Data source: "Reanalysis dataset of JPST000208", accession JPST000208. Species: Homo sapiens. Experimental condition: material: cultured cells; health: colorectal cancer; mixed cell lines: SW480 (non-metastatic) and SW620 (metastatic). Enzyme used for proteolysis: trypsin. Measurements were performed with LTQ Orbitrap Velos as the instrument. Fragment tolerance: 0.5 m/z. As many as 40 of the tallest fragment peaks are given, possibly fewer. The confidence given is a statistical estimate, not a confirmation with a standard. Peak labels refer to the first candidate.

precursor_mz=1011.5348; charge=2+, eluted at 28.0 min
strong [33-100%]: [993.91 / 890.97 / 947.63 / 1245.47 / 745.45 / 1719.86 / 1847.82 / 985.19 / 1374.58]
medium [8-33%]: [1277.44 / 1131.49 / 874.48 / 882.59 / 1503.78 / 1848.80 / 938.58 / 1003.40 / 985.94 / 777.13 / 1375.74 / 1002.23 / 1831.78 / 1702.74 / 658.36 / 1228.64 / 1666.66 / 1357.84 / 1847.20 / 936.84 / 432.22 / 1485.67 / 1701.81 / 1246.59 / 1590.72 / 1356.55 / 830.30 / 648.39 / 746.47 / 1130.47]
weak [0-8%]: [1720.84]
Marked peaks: y3 +EKR (432.22), y5 +LL (658.36), y6 +S (745.45), y7 +E (874.48), y8 +E (1003.40), y9 +K (1131.49), y10 +N (1245.47), y11 +E (1374.58), y12 +E (1503.78), y13 +Y (1666.66), y14²⁺ +N (890.97), y15²⁺ +L (947.63), b5 (648.39), b6 +E (777.13), b10 (1277.44), b13 +SLL (1590.72), b14 +E (1719.86), b15 +K (1847.82), y10-NH3 (1228.64), y11-H2O (1356.55), y12-H2O (1485.67), y15-H2O²⁺ (938.58), b9-H2O (1130.47), b14-H2O (1701.81), b14-NH3 (1702.74), y6 iso1 (746.47), y10 iso1 (1246.59), y11 iso1 (1375.74), b14 iso1 (1720.84), b15 iso1 (1848.80)
Interpretation: KLNYEENKEESLLEKR (prob. 0.99)
Chemical formula: C87H144N24O31; Error: +6.0 ppm; Bond coverage: 14 of 15; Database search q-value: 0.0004; Protein: Structural maintenance of chromosomes protein 2 (SMC2, O95347); Organism: Homo sapiens; Precursor neutral mass: 2021.055 Da